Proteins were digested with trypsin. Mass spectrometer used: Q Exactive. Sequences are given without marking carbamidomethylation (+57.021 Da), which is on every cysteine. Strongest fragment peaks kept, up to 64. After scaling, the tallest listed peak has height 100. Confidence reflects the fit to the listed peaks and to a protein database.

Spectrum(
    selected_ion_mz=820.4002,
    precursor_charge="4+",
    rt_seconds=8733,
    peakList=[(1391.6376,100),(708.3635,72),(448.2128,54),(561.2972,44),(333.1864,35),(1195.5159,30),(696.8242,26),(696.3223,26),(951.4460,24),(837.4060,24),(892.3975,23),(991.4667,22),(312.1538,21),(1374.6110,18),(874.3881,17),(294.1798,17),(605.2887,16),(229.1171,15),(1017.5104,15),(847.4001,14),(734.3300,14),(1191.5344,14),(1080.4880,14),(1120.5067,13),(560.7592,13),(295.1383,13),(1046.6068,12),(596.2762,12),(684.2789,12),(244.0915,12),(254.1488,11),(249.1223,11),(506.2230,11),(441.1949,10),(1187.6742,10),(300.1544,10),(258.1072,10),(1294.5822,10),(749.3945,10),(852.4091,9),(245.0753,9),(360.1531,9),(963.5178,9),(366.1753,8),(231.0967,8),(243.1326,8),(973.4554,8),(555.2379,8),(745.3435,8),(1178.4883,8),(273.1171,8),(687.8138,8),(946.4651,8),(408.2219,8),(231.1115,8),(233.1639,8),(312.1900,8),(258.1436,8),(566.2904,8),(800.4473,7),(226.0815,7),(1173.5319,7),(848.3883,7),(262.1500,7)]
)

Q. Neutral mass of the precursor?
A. It comes to 3277.572 Da, via (m/z − 1.00728) × 4.

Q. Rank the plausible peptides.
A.
* FTEQVESAVEALSANPTLPVDENEFIDASR - 0.99

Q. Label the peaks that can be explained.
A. y2 = 262.1500, y3 = 333.1864, y4 = 448.2128, y5 = 561.2972, y6 = 708.3635, y7 = 837.4060, y8 = 951.4460, y9 = 1080.4880, y10 = 1195.5159, y11 = 1294.5822, y12 = 1391.6376, y12 2+ = 696.3223, b2 = 249.1223, b4 = 506.2230, b5 = 605.2887, b6 = 734.3300, b8 = 892.3975, b9 = 991.4667, b10 = 1120.5067, y10-NH3 = 1178.4883, y12-NH3 = 1374.6110, y12-NH3 2+ = 687.8138, b2-H2O = 231.1115, b3-H2O = 360.1531, b8-H2O = 874.3881, b9-H2O = 973.4554, b11-H2O = 1173.5319, int EN-H2O = 226.0815, int VE = 229.1171, int TE = 231.0967, int EN = 244.0915, int DE = 245.0753, int EQ = 258.1072, int SAV = 258.1436, int SAN = 273.1171, int PTL-H2O = 294.1798, int AVE = 300.1544, int PVD = 312.1538, int PTL = 312.1900, int PVDE = 441.1949, int PVDEN = 555.2379, int PVDENE = 684.2789, y12 2+ iso1 = 696.8242

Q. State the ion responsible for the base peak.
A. The peak at m/z 1391.6376 is the ion y12, which here means the last 12 residues (PVDENEFIDASR), charge 1+.

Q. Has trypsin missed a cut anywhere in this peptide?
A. Count: 0.

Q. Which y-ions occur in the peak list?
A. y2, y3, y4, y5, y6, y7, y8, y9, y10, y11 and y12.